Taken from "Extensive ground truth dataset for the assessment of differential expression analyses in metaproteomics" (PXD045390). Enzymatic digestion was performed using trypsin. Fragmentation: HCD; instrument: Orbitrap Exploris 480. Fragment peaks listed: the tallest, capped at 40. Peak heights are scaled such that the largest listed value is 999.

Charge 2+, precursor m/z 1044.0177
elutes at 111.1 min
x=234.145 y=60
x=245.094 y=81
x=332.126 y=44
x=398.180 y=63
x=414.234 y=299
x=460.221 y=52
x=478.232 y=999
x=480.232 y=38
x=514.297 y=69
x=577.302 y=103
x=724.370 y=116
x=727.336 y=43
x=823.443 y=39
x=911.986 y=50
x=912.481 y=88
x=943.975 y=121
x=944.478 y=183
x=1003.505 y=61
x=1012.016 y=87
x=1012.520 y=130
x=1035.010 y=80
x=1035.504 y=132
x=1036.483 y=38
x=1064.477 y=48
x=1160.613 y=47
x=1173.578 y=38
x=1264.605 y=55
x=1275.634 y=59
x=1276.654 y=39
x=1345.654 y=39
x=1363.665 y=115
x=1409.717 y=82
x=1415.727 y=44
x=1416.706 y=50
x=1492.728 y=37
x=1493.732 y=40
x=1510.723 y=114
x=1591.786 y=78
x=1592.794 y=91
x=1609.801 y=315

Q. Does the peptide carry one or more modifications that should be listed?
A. Yes, the following: oxidation on M16.

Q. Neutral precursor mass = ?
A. The neutral mass is 2086.021 Da, from (m/z − 1.00728) × 2.

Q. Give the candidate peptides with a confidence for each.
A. EAPWNTLDHSLVFVPM[Oxidation]SK
Reliability: 0.99

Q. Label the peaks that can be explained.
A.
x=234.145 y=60 y(2)
x=245.094 y=81 internal-PM[Oxidation]
x=332.126 y=44 internal-PM[Oxidation]S
x=398.180 y=63 internal-PWN
x=414.234 y=299 y(4)-CH4SO
x=460.221 y=52 y(4)-H2O
x=478.232 y=999 y(4)
x=480.232 y=38 ?
x=514.297 y=69 ?
x=577.302 y=103 y(5)
x=724.370 y=116 y(6)
x=727.336 y=43 internal-PWNTLD
x=823.443 y=39 y(7)
x=911.986 y=50 ?
x=912.481 y=88 ?
x=943.975 y=121 y(16) 2+
x=944.478 y=183 y(16) 2+ isotope
x=1003.505 y=61 ?
x=1012.016 y=87 prec-CH4SO 2+
x=1012.520 y=130 prec-CH4SO 2+ isotope
x=1035.010 y=80 prec-H2O 2+
x=1035.504 y=132 prec-NH3 2+
x=1036.483 y=38 a(9)
x=1064.477 y=48 b(9)
x=1160.613 y=47 y(10)
x=1173.578 y=38 ?
x=1264.605 y=55 b(11)
x=1275.634 y=59 y(11)
x=1276.654 y=39 ?
x=1345.654 y=39 b(12)-H2O
x=1363.665 y=115 b(12)
x=1409.717 y=82 ?
x=1415.727 y=44 ?
x=1416.706 y=50 ?
x=1492.728 y=37 b(13)-H2O
x=1493.732 y=40 b(13)-H2O isotope
x=1510.723 y=114 b(13)
x=1591.786 y=78 b(14)-H2O
x=1592.794 y=91 b(14)-H2O isotope
x=1609.801 y=315 b(14)

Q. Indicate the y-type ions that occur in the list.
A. y2, y4, y5, y6, y7, y10, y11 and y16.

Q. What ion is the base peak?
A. mz=478.232; ion=y(4); description=the last 4 residues (PMSK), charge 1+

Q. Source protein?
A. Dipeptide binding component of ABC transporter (dppA, Q1ML81, Rhizobium johnstonii), residues 492 to 509 (not unique: other genes encoding it, 5).

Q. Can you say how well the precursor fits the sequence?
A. The calculated m/z comes out at 1044.0170, for an error of +0.7 ppm.